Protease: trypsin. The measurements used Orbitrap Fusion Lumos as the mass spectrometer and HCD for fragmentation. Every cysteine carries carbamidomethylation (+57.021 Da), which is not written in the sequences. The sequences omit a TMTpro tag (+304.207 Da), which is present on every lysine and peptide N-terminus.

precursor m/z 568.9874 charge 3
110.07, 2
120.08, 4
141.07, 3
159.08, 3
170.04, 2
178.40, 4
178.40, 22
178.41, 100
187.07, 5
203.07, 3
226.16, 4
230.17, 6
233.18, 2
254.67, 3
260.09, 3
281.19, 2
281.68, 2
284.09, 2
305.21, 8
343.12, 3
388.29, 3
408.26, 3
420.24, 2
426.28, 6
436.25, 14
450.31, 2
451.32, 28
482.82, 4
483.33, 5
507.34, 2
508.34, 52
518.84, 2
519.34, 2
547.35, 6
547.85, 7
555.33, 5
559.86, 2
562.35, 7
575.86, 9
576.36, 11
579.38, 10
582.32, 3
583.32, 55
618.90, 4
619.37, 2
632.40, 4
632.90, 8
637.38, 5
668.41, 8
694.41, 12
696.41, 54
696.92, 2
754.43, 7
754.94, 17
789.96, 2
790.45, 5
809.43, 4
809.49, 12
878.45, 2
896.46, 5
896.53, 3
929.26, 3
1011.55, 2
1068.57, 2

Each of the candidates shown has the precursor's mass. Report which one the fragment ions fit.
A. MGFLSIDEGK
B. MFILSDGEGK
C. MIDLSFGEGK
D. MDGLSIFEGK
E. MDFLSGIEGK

Candidate B.

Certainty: 99%
Ions assigned: F immonium = 120.08, int GE-CO = 159.08, int GE = 187.07, int SD = 203.07, y1++ = 226.16, y2++ = 254.67, int SDG = 260.09, whole tag = 305.21, a1 = 408.26, b1 = 436.25, y1 = 451.32, y2 = 508.34, a2 = 555.33, b2 = 583.32, y3-H2O = 619.37, y3 = 637.38, a3 = 668.41, y4 = 694.41, b3 = 696.41, y5 = 809.43, b4 = 809.49, y6-H2O = 878.45, y6 = 896.46, b5 = 896.53, b6 = 1011.55, b7 = 1068.57